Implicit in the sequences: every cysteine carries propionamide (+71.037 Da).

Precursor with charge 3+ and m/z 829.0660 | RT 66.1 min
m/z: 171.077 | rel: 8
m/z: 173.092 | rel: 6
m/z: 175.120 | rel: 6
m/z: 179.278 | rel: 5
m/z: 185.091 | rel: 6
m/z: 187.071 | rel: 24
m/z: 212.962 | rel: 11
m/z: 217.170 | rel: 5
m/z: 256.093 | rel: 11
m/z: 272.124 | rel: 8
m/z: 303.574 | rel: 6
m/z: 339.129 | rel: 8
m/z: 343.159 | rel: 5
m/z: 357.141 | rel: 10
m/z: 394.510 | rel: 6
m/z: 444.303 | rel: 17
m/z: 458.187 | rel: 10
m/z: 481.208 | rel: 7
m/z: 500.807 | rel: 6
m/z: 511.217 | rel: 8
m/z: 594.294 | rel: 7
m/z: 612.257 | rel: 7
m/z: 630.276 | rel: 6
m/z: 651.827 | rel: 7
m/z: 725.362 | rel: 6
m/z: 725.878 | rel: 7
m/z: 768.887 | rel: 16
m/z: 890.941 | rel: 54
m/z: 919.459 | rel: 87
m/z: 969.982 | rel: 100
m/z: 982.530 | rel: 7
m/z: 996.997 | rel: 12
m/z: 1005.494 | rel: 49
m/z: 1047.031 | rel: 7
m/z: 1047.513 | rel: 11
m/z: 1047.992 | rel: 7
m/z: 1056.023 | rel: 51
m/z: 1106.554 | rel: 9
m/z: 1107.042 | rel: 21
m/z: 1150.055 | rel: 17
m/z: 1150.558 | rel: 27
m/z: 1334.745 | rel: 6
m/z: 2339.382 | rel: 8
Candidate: GESTTATGPFSFSSEPTLEDIRR [very strong, 99%]
Formula: C106H165N29O40
Monoisotopic mass: 2484.1769 Da
Bond coverage: 12 of 22
From protein: dCTP pyrophosphatase 1 (DCTPP1, Q32KY6)
Protein positions: 13-35
Taxon: Bos taurus
Fragment ions: 173.092 is int TA, 175.120 is y1, 187.071 is b2, 256.093 is b3-H2O, 357.141 is b4-H2O, 444.303 is y3, 458.187 is b5-H2O, 630.276 is b7-H2O, 651.827 is y11^2, 725.362 is y12^2, 768.887 is y13^2, 890.941 is y15^2, 919.459 is y16^2, 969.982 is y17^2, 982.530 is y8-NH3, 996.997 is y18-NH3^2, 1005.494 is y18^2, 1047.031 is y19-H2O^2, 1047.513 is y19-NH3^2, 1056.023 is y19^2, 1106.554 is y20^2, 1150.055 is y21^2, 1150.558 is y21^2 13C

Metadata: The material is from Bos taurus. Experimental condition: strain: German Holstein; material: kidney cortex and medulla; medium: total mixed ration, 15% crude protein. Peptides were produced with trypsin as the protease. MS used: Q Exactive HF.